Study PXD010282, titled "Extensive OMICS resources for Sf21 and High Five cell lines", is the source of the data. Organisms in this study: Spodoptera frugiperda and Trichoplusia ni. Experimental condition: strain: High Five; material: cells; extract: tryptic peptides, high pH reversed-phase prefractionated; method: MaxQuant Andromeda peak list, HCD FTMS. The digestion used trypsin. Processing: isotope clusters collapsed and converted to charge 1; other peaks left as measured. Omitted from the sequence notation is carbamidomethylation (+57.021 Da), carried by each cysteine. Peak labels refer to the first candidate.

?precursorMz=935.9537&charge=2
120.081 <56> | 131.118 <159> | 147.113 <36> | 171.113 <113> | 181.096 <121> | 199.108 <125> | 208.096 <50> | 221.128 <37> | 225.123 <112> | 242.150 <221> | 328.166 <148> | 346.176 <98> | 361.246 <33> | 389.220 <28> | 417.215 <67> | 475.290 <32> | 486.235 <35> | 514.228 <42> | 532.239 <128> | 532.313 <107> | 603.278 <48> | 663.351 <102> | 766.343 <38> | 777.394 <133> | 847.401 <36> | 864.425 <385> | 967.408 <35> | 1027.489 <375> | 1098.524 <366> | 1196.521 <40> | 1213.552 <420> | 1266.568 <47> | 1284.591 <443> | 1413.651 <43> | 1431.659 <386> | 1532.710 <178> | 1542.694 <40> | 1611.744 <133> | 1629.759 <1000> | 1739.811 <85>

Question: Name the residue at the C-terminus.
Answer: Lysine, K.

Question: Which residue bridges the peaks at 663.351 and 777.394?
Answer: gap=114.043; residue=asparagine (N); residue mass=114.043

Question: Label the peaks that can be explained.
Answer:
m/z 147.113: y1 +K
m/z 361.246: y3 +TL
m/z 475.290: y4 +N
m/z 532.313: y5 +G
m/z 663.351: y6 +M
m/z 777.394: y7 +N
m/z 864.425: y8 +S
m/z 1027.489: y9 +Y
m/z 1098.524: y10 +A
m/z 1213.552: y11 +D
m/z 1284.591: y12 +A
m/z 1431.659: y13 +F
m/z 1532.710: y14 +T
m/z 1629.759: y15 +P
m/z 242.150: b2 +IQ
m/z 847.401: y8-NH3
m/z 1196.521: y11-NH3
m/z 1266.568: y12-H2O
m/z 1413.651: y13-H2O
m/z 1611.744: y15-H2O
m/z 1739.811: y16-H2O
m/z 225.123: b2-NH3
m/z 171.113: internal PT-CO
m/z 181.096: internal PT-H2O
m/z 199.108: internal PT
m/z 328.166: internal PTF-H2O
m/z 346.176: internal PTF
m/z 417.215: internal PTFA
m/z 532.239: internal PTFAD
m/z 603.278: internal PTFADA
m/z 120.081: immonium F

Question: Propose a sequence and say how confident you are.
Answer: IQPTFADAYSNMGNTLK
Probability: 0.99

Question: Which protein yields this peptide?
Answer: protein O-GlcNAc transferase (LOC118276516, A0A2H1VIU1, Spodoptera frugiperda), residues 417 to 433; number of other genes with the same peptide: 1.

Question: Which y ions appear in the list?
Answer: y1, y3, y4, y5, y6, y7, y8, y9, y10, y11, y12, y13, y14 and y15.

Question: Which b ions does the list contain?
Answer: b2.

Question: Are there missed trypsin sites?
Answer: None were missed.